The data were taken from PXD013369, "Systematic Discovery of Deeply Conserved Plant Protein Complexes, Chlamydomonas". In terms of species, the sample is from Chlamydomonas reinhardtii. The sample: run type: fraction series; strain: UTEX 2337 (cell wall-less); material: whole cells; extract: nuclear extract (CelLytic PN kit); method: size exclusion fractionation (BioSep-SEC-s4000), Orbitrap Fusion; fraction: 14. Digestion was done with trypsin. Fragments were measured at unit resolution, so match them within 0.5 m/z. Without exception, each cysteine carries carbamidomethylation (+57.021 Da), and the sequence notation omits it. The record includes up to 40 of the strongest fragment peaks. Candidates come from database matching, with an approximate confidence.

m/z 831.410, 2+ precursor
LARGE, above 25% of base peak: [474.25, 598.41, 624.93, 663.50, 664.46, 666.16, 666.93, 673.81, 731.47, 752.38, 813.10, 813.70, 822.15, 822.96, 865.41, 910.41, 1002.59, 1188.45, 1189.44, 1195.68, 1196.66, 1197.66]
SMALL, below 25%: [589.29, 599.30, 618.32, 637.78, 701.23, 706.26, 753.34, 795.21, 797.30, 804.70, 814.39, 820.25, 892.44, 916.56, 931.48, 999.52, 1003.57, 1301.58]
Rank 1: SLDTNEHIYDISVR (prob. 0.99)
PTMs: none
Elemental formula: C71H112N20O26
Matched intensity: 39%
Backbone bonds with an ion: 8 of 13
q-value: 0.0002
Source protein: SRCR domain-containing protein (CHLRE_04g219050v5, A0A2K3DU40)
Neutral mass: 1660.805 Da
Fragment annotation: {"y4": 474.25, "y5": 589.29, "y6": 752.38, "y7": 865.41, "y8": 1002.59, "y11^2+": 673.81, "y12^2+": 731.47, "b7": 797.30, "b8": 910.41, "b10": 1188.45, "b11": 1301.58, "b8-H2O": 892.44, "parent-H2O^2+": 822.15, "y6 13C": 753.34, "y8 13C": 1003.57, "b10 13C": 1189.44}